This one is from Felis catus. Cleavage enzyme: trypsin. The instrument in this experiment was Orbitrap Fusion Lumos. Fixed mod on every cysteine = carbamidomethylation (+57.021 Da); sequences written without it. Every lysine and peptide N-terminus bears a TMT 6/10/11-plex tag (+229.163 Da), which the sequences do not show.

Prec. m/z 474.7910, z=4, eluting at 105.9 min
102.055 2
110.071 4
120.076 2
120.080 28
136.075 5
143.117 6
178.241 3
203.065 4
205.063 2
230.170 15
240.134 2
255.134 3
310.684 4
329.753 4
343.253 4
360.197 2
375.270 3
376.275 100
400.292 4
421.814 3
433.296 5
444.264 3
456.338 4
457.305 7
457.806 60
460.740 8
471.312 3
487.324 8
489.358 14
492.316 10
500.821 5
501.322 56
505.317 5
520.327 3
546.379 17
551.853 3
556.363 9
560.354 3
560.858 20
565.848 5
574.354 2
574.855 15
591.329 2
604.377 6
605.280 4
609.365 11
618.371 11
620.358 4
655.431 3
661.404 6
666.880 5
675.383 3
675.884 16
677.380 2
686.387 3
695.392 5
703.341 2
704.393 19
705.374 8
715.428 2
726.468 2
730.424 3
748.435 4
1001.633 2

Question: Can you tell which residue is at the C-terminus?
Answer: That is lysine (K).

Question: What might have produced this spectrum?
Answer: KVLN(deam)SFSDGLK [very high]

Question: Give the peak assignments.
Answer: 376.28 y1 | 489.36 y2 | 546.38 y3 | 661.40 y4 | 748.44 y5 | 400.29 b3++ | 457.81 b4++ | 1001.63 b5 | 501.32 b5++ | 574.86 b6++ | 618.37 b7++ | 675.88 b8++ | 704.39 b9++ | 730.42 y5-H2O | 492.32 b5-H2O++ | 565.85 b6-H2O++ | 609.37 b7-H2O++ | 666.88 b8-H2O++ | 695.39 b9-H2O++ | 203.07 internal N(deam)S | 120.08 immonium F | 230.17 tag ion